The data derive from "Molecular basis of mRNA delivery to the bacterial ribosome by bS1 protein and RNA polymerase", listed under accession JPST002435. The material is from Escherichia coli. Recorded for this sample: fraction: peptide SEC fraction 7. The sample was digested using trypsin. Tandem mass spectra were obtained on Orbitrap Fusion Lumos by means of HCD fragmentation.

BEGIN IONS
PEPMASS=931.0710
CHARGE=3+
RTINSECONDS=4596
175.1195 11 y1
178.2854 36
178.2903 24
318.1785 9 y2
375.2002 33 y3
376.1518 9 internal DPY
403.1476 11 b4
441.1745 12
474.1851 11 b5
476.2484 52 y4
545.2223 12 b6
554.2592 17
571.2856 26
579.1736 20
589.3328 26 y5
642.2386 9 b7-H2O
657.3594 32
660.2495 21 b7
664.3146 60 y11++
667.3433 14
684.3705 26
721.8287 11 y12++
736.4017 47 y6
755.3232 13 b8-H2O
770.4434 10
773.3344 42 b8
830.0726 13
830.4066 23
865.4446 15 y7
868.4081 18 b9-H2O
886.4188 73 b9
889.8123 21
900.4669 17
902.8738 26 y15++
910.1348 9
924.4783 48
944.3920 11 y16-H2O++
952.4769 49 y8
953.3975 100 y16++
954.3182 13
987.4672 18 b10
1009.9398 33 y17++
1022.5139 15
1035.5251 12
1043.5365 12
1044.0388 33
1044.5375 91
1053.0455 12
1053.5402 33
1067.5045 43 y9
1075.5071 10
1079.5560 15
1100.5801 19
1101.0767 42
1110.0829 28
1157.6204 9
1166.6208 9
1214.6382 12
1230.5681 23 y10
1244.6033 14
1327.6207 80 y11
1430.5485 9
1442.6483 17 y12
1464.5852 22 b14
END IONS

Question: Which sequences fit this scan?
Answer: TDADAADLITSDC(cam)DPYDSEFITGE(me)R
Assignment confidence: probable, 90%

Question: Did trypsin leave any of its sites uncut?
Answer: None were missed.

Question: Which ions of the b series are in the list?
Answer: b4, b5, b6, b7, b8, b9, b10 and b14.

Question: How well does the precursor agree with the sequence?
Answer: Since the calculated m/z is 931.0677, the error works out to +3.5 ppm.